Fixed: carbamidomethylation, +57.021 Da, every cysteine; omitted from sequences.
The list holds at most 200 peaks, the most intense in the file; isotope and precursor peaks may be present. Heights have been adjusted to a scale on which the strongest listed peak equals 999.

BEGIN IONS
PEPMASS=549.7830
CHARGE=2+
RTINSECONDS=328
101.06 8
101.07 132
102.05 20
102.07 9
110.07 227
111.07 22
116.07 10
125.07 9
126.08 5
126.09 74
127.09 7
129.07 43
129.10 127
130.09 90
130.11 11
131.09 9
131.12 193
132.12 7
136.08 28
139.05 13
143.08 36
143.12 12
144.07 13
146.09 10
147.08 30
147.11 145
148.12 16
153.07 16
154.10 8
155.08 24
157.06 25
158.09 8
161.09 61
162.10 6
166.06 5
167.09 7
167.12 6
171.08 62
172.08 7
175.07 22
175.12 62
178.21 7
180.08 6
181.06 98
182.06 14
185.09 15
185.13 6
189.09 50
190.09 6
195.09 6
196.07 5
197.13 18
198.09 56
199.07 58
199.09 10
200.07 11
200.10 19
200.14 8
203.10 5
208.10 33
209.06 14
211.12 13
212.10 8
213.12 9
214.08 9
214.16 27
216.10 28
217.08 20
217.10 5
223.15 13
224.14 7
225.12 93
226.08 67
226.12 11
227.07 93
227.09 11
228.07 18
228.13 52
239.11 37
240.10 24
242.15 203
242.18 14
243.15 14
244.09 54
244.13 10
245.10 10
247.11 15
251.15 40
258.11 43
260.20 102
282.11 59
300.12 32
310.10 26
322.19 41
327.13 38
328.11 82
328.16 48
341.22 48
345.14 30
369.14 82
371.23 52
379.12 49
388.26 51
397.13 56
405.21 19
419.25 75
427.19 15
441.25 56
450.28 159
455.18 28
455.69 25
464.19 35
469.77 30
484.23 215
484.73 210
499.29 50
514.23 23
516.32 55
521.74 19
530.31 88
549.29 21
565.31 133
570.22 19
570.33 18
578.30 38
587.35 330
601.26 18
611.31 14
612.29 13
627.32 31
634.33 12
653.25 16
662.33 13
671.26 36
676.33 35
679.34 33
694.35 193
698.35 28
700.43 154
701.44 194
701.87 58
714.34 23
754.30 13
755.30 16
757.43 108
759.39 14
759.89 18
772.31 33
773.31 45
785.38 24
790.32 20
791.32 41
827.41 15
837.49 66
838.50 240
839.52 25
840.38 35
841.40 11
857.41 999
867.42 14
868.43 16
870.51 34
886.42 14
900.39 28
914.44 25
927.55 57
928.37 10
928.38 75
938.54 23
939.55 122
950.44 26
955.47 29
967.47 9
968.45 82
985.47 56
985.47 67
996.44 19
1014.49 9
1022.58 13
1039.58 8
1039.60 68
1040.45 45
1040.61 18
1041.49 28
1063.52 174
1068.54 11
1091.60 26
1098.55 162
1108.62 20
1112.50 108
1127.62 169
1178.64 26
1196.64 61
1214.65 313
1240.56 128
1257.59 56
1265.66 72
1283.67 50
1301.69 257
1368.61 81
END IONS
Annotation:
- 175.12: y1
- 322.19: y2
- 450.28: y3
- 565.31: y4
- 694.35: y5
- 857.41: y6
- 985.47: y7
- 242.15: b2
- 405.21: b3
- 158.09: y1-NH3
- 967.47: y7-H2O
- 968.45: y7-NH3
- 484.23: y7-H2O^2
- 224.14: b2-H2O
- 225.12: b2-NH3
- 214.16: a2
- 101.07: immonium Q
- 102.05: immonium E
- 136.08: immonium Y
- 102.07: immonium Q M+1
- 243.15: b2 M+1
Interpretation: LQYEDKFR 99%
Modified residues: none | Monoisotopic mass: 1097.5506 Da | Precursor error: +0.8 ppm | Matched intensity: 24%

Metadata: Experimental condition: material: cells. The protease used was trypsin. Data were collected on Orbitrap Fusion Lumos.